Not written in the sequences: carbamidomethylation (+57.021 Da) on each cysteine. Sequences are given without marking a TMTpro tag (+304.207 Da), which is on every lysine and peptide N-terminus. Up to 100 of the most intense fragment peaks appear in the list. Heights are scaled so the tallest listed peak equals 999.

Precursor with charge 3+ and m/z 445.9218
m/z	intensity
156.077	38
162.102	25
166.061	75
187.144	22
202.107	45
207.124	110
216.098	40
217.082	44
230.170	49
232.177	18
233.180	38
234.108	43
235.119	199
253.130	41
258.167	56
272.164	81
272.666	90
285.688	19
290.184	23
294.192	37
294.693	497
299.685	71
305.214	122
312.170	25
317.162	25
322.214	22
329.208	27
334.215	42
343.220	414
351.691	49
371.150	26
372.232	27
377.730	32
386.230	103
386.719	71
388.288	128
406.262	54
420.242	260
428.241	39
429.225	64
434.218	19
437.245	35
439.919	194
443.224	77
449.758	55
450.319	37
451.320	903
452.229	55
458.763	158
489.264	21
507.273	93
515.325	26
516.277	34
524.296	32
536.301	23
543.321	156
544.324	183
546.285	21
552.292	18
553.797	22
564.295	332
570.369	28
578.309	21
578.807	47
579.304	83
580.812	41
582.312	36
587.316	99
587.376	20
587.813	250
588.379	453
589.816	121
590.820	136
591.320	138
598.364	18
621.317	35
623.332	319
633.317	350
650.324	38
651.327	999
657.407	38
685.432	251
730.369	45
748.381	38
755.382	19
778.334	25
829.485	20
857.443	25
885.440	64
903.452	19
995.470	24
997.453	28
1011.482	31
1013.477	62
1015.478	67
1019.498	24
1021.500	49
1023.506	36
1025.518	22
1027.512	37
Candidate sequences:
1) DSGSPHK (confidence 0.99)
PTMs: only the fixed ones | Chemical formula: C45[13C]14H96N12[15N]4O18 | Explained intensity: 62% | Backbone bonds with an ion: 6 of 6 | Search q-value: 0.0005 | Protein's organism: Mus musculus | Neutral mass: 1334.744 Da
Assigned peaks:
| m/z | ion |
|---|---|
| 451.320 | y1 |
| 588.379 | y2 |
| 294.693 | y2²⁺ |
| 685.432 | y3 |
| 343.220 | y3²⁺ |
| 829.485 | y5 |
| 458.763 | y6²⁺ |
| 420.242 | b1 |
| 507.273 | b2 |
| 564.295 | b3 |
| 651.327 | b4 |
| 748.381 | b5 |
| 885.440 | b6 |
| 443.224 | b6²⁺ |
| 570.369 | y2-H2O |
| 377.730 | y4-H2O²⁺ |
| 449.758 | y6-H2O²⁺ |
| 489.264 | b2-H2O |
| 546.285 | b3-H2O |
| 633.317 | b4-H2O |
| 730.369 | b5-H2O |
| 434.218 | b6-H2O²⁺ |
| 536.301 | a3 |
| 623.332 | a4 |
| 857.443 | a6 |
| 439.919 | p-H2O³⁺ |
| 207.124 | PH-CO internal |
| 235.119 | PH internal |
| 305.214 | intact tag |

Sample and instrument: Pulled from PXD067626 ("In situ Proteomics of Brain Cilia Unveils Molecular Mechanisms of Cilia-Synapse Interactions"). This one is from Mus musculus. Experimental condition: extract: streptavidin-enriched biotinylated proteins; fraction: fraction 4. The protein sample was treated with trypsin for digestion. Fragmentation | HCD.